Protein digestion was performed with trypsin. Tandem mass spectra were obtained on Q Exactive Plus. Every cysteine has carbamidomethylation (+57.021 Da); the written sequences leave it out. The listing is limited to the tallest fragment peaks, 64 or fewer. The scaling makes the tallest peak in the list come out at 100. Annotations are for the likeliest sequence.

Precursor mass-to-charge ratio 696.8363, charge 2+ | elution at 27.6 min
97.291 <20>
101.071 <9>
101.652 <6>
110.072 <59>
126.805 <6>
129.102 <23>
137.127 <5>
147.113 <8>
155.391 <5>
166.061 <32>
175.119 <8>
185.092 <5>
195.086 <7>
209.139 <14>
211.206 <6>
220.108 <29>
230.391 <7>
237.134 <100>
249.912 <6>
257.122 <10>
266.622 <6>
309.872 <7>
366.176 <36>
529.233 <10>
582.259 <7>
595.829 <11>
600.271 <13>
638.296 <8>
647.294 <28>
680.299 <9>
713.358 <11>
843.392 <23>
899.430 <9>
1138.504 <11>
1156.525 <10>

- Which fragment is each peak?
  257.12 y2 +HT | 529.23 y5 +SQG | 600.27 y6 +A | 713.36 y7 +L | 899.43 y8 +W | 1156.53 y10 +EQ | 647.29 y11++ +H | 237.13 b2 +VH | 366.18 b3 +E | 680.30 b5 +QW | 582.26 y6-H2O | 1138.50 y10-H2O | 638.30 y11-H2O++ | 209.14 a2 | 195.09 GH internal | 101.07 Q immonium | 110.07 H immonium

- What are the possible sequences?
  VHEQWLASQGHT
Reliability: almost certain